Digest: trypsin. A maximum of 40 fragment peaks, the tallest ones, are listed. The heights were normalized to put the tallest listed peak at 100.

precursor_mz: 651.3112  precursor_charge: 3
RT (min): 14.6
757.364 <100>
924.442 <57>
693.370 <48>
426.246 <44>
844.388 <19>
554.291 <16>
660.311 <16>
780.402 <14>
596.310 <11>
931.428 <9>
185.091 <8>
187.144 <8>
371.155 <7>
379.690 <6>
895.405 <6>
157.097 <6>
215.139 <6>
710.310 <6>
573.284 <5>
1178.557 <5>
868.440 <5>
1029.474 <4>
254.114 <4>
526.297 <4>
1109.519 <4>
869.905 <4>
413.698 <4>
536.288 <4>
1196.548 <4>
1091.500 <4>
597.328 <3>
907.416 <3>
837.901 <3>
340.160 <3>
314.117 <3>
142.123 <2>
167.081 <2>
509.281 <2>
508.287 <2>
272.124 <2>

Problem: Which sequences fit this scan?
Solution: {"LTTTHPASDPSSPSM[+15.9949]PGPR": 0.99}

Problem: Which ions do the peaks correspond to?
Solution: internal PS-CO at 157.097, internal PS-H2O at 167.081, internal PS at 185.091, a2+ at 187.144, b2+ at 215.139, internal PSS-H2O at 254.114, internal PSS at 272.124, internal TTH at 340.160, internal PASD at 371.155, y8-H2O++ at 413.698, y4+ at 426.246, y5-CH4SO+ at 509.281, a5+ at 526.297, b5-H2O+ at 536.288, b5+ at 554.291, y5+ at 573.284, y6-CH4SO+ at 596.310, y6+ at 660.311, y7-CH4SO+ at 693.370, y7+ at 757.364, y8-CH4SO+ at 780.402, y8+ at 844.388, b9+ at 924.442, y9+ at 931.428

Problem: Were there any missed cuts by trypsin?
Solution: No.

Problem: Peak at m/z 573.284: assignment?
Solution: Ion: y5+. m/z: 573.284. Corresponds to the last 5 residues (MPGPR), charge 1+.